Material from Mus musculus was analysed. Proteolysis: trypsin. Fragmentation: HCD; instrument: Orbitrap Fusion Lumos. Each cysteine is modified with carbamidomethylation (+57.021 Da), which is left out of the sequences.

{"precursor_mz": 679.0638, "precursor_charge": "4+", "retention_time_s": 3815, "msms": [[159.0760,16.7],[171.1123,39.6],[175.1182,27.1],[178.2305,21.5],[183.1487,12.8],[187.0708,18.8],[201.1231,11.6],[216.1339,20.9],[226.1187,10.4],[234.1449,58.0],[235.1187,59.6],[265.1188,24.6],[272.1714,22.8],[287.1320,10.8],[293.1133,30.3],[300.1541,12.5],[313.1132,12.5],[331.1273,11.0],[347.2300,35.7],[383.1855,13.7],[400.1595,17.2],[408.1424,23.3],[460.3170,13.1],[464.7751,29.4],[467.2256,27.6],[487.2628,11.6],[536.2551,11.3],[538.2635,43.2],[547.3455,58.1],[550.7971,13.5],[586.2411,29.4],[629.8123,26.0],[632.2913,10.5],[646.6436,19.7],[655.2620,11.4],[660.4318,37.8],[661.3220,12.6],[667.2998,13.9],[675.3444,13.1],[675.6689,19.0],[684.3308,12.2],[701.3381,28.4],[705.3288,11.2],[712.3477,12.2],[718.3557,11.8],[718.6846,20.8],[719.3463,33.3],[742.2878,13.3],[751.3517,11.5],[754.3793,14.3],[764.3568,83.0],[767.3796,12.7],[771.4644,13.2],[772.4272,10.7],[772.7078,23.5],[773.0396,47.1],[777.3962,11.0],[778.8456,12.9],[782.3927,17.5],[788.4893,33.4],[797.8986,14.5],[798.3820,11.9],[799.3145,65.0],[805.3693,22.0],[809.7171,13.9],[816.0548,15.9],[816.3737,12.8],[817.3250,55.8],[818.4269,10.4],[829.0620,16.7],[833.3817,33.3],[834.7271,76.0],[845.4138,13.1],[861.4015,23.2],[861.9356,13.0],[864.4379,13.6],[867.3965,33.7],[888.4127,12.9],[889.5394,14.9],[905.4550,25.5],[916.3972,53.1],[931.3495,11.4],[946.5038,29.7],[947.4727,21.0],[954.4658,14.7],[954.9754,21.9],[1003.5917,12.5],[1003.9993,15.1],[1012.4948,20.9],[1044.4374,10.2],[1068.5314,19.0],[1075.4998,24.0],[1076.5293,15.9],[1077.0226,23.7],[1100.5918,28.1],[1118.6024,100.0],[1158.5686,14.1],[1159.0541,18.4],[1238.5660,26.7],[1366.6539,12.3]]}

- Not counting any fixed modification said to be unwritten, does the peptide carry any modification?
  Affirmative: phosphorylation on S16.

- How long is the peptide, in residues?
  Residues: 22.

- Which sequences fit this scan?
  LGEYEDVSKVEKYEIS[+79.9663]PEAYER
Estimated confidence: secure

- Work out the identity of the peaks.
  - 764.3568: y(6)
- 538.2635: y(4)
- 171.1123: b(2)
- 867.3965: y(21)(3+)
- 833.3817: y(7)-H3PO4
- 467.2256: y(3)
- 175.1182: y(1)
- 1238.5660: y(10)-H3PO4
- 905.4550: y(15)-H3PO4(2+)
- 1075.4998: y(9)-H3PO4
- 1077.0226: y(18)-H3PO4(2+)
- 408.1424: internal YED
- 805.3693: y(19)(3+)
- 954.9754: y(16)-H3PO4(2+)
- 1012.4948: y(17)-H3PO4(2+)
- 797.8986: y(13)-H3PO4(2+)
- 1158.5686: y(19)-H3PO4(2+)
- 667.2998: y(5)
- 861.9356: y(14)-H3PO4(2+)
- 300.1541: b(3)
- 1366.6539: y(11)-H3PO4
- 931.3495: y(7)
- 287.1320: y(2)-NH3
- 1044.4374: y(8)

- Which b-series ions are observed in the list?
  b2 and b3.